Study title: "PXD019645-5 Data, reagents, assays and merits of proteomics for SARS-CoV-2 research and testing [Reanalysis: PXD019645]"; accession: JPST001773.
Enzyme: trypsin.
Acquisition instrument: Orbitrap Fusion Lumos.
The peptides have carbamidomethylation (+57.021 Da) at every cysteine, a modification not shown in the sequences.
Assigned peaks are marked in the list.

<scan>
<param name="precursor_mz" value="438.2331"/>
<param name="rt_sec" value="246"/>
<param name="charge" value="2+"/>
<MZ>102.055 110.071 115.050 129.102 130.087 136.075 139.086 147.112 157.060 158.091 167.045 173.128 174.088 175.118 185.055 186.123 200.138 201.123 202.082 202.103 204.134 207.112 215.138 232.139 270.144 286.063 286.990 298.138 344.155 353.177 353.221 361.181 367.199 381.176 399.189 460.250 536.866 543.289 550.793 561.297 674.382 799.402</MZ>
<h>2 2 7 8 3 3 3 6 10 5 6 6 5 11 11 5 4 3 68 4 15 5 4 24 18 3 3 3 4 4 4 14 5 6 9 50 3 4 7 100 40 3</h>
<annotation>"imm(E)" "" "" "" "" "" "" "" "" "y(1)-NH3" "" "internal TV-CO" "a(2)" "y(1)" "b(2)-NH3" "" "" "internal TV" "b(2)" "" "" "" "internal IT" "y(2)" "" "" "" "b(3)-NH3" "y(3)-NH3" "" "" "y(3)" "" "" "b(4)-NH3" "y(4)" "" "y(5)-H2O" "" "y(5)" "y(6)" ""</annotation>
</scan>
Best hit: SNITVEGR
Reliability: secure
Mods: none
Chemical formula: C35H62N12O14
Calculated mass: 874.4508 Da
Precursor error: +0.9 ppm
Matched intensity: 73%
Cleavages seen: 6 of 7
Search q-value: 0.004
Residues the ladder does not order: S1-N2